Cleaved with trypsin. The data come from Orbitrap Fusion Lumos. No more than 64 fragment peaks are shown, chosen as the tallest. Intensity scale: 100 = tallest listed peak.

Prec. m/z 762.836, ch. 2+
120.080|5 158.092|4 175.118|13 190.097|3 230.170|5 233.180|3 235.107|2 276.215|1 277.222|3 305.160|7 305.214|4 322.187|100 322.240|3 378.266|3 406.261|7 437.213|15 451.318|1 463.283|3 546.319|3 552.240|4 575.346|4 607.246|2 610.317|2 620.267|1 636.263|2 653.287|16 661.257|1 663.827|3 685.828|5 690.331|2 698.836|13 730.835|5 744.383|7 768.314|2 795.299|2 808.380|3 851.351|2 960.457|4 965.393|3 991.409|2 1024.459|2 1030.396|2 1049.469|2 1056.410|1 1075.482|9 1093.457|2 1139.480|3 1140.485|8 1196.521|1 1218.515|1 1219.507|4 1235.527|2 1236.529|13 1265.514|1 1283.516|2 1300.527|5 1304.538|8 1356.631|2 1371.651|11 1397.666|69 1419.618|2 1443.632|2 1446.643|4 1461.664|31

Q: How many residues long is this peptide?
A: Residues: 10.

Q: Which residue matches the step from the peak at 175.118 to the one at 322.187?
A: The match is phenylalanine (F): gap 147.069, residue mass 147.068.

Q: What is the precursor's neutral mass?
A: Take the m/z, subtract 1.00728, multiply what remains by 2, and you get 1523.657 Da.

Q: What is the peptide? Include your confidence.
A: (tmtpro)-TGM(ox)M(ox)DTDDFR, probability 0.99

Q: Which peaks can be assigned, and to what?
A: 120.080 is F immonium, 158.092 is y1-17, 175.118 is y1, 305.160 is y2-17, 305.214 is cleaved tag, 322.187 is y2, 378.266 is a1, 406.261 is b1, 437.213 is y3, 463.283 is b2, 546.319 is b3-64, 552.240 is y4, 610.317 is b3, 636.263 is y5-17, 653.287 is y5, 730.835 is parent-64^2, 768.314 is y6, 808.380 is b5-64, 851.351 is y7-64, 1024.459 is b7-64, 1139.480 is b8-64

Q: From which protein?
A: F-actin cross-linking protein (Actn1, A1BN54), residues 763 to 772.

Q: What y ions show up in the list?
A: y1, y2, y3, y4, y5 and y6.